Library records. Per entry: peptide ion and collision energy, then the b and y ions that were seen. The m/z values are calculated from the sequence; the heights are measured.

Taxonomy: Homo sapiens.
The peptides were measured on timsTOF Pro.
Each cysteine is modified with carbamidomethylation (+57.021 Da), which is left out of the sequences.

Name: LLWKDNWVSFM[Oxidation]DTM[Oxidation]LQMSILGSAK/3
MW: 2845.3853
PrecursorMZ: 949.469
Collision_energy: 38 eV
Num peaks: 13
227.175 96 b2
362.203 72 y4
385.713 8 b6²⁺
413.255 100 b3
475.287 79 y5
571.803 8 b9²⁺
648.339 90 y12²⁺
675.404 94 y7
806.444 76 y8
934.503 83 y9
1020.982 56 b16²⁺
1047.587 48 y10
1243.102 58 b20²⁺

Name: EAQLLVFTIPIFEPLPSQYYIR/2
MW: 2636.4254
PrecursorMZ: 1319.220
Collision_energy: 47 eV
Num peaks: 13
288.203 98 y2
442.230 69 b4
555.314 62 b5
654.382 86 b6
801.451 79 b7
829.420 66 y6
902.498 94 b8
926.473 84 y7
1015.582 61 b9
1039.557 47 y8
1136.610 50 y9
1412.721 100 y11
1622.858 77 y13

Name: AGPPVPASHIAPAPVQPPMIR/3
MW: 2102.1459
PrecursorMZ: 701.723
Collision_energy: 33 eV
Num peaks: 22
422.240 52 b5
469.268 76 y8²⁺
499.775 32 b11²⁺
516.296 55 y4
548.301 65 b12²⁺
553.313 29 y10²⁺
588.832 49 y11²⁺
613.349 50 y5
632.346 69 b14²⁺
681.880 43 b15²⁺
741.408 100 y6
840.476 47 y7
841.464 71 y16²⁺
842.962 69 b18²⁺
937.529 66 y8
939.525 83 y18²⁺
998.542 26 b11
1008.566 62 y9
1105.619 28 y10
1166.632 49 b13
1176.656 32 y11
1490.811 24 b16

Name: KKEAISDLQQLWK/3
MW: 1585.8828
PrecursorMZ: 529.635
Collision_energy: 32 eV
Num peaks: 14
329.200 61 b6²⁺
333.192 76 y2
386.240 88 b3
386.714 100 b7²⁺
446.276 72 y3
457.277 100 b4
570.361 60 b5
571.314 76 b10²⁺
574.335 84 y4
657.393 21 b6
772.420 59 b7
815.477 28 y6
930.504 73 y7
1017.536 25 y8

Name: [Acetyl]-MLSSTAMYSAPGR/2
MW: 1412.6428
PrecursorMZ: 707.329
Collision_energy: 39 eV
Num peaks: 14
287.142 100 b2
329.193 54 y3
374.174 62 b3
400.230 74 y4
461.206 69 b4
487.262 33 y5
633.291 43 b6
650.326 71 y6
781.366 50 y7
852.403 34 y8
953.451 57 y9
1040.483 41 y10
1127.515 42 y11
1240.599 28 y12

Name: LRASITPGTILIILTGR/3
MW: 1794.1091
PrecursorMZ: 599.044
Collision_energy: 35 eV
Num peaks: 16
333.188 48 y3
446.272 57 y4
449.261 40 b9²⁺
505.803 50 b10²⁺
541.346 44 b5
559.356 100 y5
562.345 24 b11²⁺
577.369 35 y11²⁺
642.393 44 b6
672.440 73 y6
785.524 57 y7
796.468 43 b8
897.515 33 b9
898.608 28 y8
1010.599 20 b10
1123.683 39 b11

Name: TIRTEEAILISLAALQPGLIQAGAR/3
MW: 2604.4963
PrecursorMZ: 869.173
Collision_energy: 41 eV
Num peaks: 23
374.215 30 y4
441.761 100 y9²⁺
457.751 46 b8²⁺
502.273 87 y5
514.293 44 b9²⁺
570.835 56 b10²⁺
614.351 47 b11²⁺
615.357 35 y6
670.893 61 b12²⁺
706.411 76 b13²⁺
728.441 8 y7
785.463 15 y8
801.410 42 b7
882.516 86 y9
914.494 48 b8
1010.574 49 y10
1027.578 15 b9
1052.622 6 b20²⁺
1123.658 33 y11
1194.695 37 y12
1378.817 52 y14
1411.816 27 b13
1465.849 20 y15

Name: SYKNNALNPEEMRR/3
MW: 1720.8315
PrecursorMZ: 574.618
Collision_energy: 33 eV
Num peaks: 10
409.203 95 y6²⁺
493.241 60 b4
558.285 90 y9²⁺
591.303 73 y4
607.283 95 b5
615.306 75 y10²⁺
672.328 100 y11²⁺
678.321 27 b6
736.375 90 y12²⁺
905.448 7 b8

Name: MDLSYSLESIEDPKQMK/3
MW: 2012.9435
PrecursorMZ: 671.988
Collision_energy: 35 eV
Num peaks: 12
360.159 39 b3
538.276 48 y9²⁺
631.360 100 y5
697.286 45 b6
702.856 70 y12²⁺
746.387 34 y6
784.387 46 y13²⁺
827.903 78 y14²⁺
875.429 64 y7
941.959 58 y16²⁺
1075.545 49 y9
1404.704 17 y12

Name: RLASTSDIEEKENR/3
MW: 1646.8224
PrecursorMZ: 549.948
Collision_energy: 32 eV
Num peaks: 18
289.162 37 y2
418.204 32 y3
459.238 33 y7²⁺
529.309 16 b5
546.299 30 y4
616.341 37 b6
675.342 80 y5
680.341 25 b12²⁺
689.826 28 y12²⁺
731.368 100 b7
804.385 95 y6
844.452 12 b8
917.469 16 y7
973.495 27 b9
1032.496 27 y8
1102.537 12 b10
1119.528 12 y9
1378.645 18 y12

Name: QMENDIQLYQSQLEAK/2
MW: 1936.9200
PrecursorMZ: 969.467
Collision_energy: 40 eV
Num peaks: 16
260.106 51 b2
347.193 45 y3
389.149 83 b3
460.277 66 y4
618.219 58 b5
675.367 66 y6
731.303 68 b6
803.426 17 y7
859.361 100 b7
966.489 59 y8
972.445 16 b8
1079.573 62 y9
1135.509 13 b9
1207.632 47 y10
1320.716 25 y11
1549.786 40 y13